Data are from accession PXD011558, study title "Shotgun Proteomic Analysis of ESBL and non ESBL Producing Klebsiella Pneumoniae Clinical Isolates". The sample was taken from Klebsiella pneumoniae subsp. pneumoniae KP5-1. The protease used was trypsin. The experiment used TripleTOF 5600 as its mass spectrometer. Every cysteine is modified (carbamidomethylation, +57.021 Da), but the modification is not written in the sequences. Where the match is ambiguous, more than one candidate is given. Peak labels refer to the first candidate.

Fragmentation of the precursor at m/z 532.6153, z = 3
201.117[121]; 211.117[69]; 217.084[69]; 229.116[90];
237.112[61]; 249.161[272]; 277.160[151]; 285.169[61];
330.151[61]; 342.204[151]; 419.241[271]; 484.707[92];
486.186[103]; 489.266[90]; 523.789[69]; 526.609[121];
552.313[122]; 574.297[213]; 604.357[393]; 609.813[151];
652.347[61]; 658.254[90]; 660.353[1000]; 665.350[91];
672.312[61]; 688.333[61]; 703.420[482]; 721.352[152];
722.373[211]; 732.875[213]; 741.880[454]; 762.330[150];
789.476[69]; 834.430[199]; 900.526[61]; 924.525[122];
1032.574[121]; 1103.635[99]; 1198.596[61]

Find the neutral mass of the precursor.
It comes to 1594.824 Da, via (m/z − 1.00728) × 3.

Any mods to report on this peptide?
The answer is no.

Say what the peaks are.
y12^2 660.353, y6 703.420, y13^2 741.880, y5 604.357, a2 249.161, y3 419.241, y13-18^2 732.875, b2 277.160, int(ELV) 342.204, y11^2 609.813, b7-18 762.330, y10^2 552.313, prec-18^3 526.609, y9 1032.574, y10 1103.635, int(TD) 217.084

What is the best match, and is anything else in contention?
IYTDASELVGKPFR 99%

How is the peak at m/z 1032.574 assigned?
The annotation at m/z 1032.574 is y9, which stands for the last 9 residues (SELVGKPFR), charge 1+.